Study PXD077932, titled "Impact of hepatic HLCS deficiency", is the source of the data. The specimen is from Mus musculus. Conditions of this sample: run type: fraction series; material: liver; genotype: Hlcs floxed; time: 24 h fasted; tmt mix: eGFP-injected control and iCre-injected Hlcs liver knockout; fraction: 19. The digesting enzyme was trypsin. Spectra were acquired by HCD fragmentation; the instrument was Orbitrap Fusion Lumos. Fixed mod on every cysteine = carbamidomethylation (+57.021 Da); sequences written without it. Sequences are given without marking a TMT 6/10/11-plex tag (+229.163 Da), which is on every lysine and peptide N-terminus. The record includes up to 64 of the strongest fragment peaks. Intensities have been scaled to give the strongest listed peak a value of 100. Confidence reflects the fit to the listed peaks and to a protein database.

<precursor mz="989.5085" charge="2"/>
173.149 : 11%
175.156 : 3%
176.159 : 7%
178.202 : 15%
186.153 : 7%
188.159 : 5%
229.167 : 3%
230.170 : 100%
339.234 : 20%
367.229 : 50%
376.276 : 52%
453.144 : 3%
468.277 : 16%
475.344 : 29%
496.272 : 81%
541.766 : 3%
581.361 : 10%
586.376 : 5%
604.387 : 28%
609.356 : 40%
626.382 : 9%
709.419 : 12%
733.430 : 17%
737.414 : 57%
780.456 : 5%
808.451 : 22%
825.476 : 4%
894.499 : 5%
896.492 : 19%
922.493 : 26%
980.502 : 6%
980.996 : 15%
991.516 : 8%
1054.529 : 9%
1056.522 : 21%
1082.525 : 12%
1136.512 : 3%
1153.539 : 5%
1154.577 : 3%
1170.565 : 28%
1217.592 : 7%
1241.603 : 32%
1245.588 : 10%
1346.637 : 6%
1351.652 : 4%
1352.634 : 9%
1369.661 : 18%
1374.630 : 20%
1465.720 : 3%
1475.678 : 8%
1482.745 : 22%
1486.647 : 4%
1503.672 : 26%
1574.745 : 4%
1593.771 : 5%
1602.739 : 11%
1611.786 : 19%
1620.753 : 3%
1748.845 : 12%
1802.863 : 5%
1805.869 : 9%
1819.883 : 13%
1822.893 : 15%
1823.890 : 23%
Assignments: 376.276 = y1+, 475.344 = y2+, 604.387 = y3+, 733.430 = y4+, 896.492 = y5+, 1056.522 = y6+, 1170.565 = y7+, 1241.603 = y8+, 1369.661 = y9+, 1482.745 = y10+, 1611.786 = y11+, 367.229 = b1+, 496.272 = b2+, 609.356 = b3+, 737.414 = b4+, 808.451 = b5+, 922.493 = b6+, 1082.525 = b7+, 541.766 = b7++, 1245.588 = b8+, 1374.630 = b9+, 1503.672 = b10+, 1602.739 = b11+, 586.376 = y3-H2O+, 1153.539 = y7-NH3+, 1351.652 = y9-H2O+, 1352.634 = y9-NH3+, 1465.720 = y10-NH3+, 1593.771 = y11-H2O+, 1486.647 = b10-NH3+, 339.234 = a1+, 468.277 = a2+, 581.361 = a3+, 709.419 = a4+, 780.456 = a5+, 894.499 = a6+, 1054.529 = a7+, 1217.592 = a8+, 1346.637 = a9+, 1475.678 = a10+, 1574.745 = a11+, 980.502 = p-H2O++, 980.996 = p-NH3++, 453.144 = internal-CYE, 230.170 = tag ion
Proposed sequence: HELQANCYEEVK (0.99)
Molecular formula: C80[13C]8H138N20[15N]2O27S
Error: -0.4 ppm
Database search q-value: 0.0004
Protein's organism: Mus musculus
Precursor neutral mass: 1977.002 Da